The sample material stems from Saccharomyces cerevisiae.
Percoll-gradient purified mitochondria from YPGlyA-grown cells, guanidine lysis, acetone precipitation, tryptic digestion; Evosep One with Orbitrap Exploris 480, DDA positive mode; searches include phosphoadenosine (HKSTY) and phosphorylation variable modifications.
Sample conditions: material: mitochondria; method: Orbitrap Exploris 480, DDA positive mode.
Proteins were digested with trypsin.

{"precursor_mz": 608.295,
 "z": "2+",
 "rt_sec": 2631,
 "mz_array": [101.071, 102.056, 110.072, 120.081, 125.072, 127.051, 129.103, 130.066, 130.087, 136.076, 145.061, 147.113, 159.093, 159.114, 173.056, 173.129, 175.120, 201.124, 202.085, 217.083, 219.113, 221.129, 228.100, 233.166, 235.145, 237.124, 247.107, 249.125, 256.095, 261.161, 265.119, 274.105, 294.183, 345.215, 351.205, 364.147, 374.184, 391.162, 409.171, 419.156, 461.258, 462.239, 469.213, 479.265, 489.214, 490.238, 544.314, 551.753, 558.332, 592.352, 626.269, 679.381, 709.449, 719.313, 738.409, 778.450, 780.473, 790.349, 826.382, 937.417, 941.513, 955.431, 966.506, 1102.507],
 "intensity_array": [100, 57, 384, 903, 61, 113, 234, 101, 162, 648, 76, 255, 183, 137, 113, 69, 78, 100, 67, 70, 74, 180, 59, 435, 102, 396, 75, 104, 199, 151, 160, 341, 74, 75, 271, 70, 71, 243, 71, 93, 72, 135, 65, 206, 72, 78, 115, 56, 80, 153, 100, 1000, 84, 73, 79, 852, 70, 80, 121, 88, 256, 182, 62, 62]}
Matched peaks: 237.124 = y(2)+ +AF, 374.184 = y(3)+ +H, 489.214 = y(4)+ +D, 626.269 = y(5)+ +H, 826.382 = y(7)+ +SL, 955.431 = y(8)+ +E, 1102.507 = y(9)+ +F, 551.753 = y(9)++, 261.161 = b(2)+ +LF, 490.238 = b(8)++, 219.113 = y(2)-H2O+, 937.417 = y(8)-H2O+, 469.213 = y(8)-H2O++, 233.166 = a(2)+, 102.056 = imm E, 110.072 = imm H, 120.081 = imm F
Possible identities:
1. LFESLHDHAF - 99%
Modifications: none
Molecular formula: C57H78N14O16
Share of listed intensity explained: 29%
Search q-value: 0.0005
Source protein: Dolichol-phosphate mannosyltransferase (DPM1, P14020)
Residues: 108-117
Organism: Saccharomyces cerevisiae
Precursor neutral mass: 1214.575 Da
Termini: one end was not made by the enzyme